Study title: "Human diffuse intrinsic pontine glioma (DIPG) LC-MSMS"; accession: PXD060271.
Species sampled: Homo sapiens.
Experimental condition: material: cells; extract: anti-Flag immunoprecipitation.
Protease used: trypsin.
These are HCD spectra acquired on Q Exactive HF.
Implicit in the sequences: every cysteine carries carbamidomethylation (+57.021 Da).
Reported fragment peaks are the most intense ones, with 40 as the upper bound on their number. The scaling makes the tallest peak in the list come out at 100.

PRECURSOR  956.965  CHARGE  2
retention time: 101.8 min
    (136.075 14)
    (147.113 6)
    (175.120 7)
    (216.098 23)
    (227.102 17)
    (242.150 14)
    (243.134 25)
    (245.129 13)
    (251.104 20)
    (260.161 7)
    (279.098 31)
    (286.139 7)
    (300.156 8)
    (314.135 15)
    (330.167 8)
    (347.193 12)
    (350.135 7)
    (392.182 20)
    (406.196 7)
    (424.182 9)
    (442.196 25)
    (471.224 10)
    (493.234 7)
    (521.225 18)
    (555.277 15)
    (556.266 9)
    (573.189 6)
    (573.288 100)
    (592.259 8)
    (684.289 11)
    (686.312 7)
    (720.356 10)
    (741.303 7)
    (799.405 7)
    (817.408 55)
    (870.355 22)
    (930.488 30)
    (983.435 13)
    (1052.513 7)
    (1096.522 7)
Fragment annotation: y2+ at 260.161 | y3+ at 347.193 | y5+ at 573.288 | y6+ at 720.356 | y7+ at 817.408 | y8+ at 930.488 | b2+ at 279.098 | b3+ at 392.182 | b4+ at 521.225 | b5+ at 684.289 | b6+ at 741.303 | b7+ at 870.355 | b8+ at 983.435 | b9+ at 1096.522 | y2-H2O+ at 242.150 | y2-NH3+ at 243.134 | y3-NH3+ at 330.167 | y5-H2O+ at 555.277 | y5-NH3+ at 556.266 | y7-H2O+ at 799.405 | a2+ at 251.104 | a4+ at 493.234 | int SQ at 216.098 | int PE at 227.102 | int PF at 245.129 | int GEI at 300.156 | int PES at 314.135 | int EYG at 350.135 | int YLE at 406.196 | int PESQ at 442.196 | int PFPE at 471.224 | int PFPESQ at 686.312 | imm Y at 136.075
Peptide candidates:
1. DYLEYGEILPFPESQL (confidence 0.99)
Mods: none
Elemental formula: C90H129N17O29
Calculated mass: 1911.9142 Da
Bond coverage: 12 of 15
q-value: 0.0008
Protein match: Schlafen family member 11 (SLFN11, Q7Z7L1)
Organism: Homo sapiens
Precursor neutral mass: 1911.915 Da
Cleavage: one end was not made by the enzyme
Residues the ladder does not order: D1-Y2, P12-E13, Q15-L16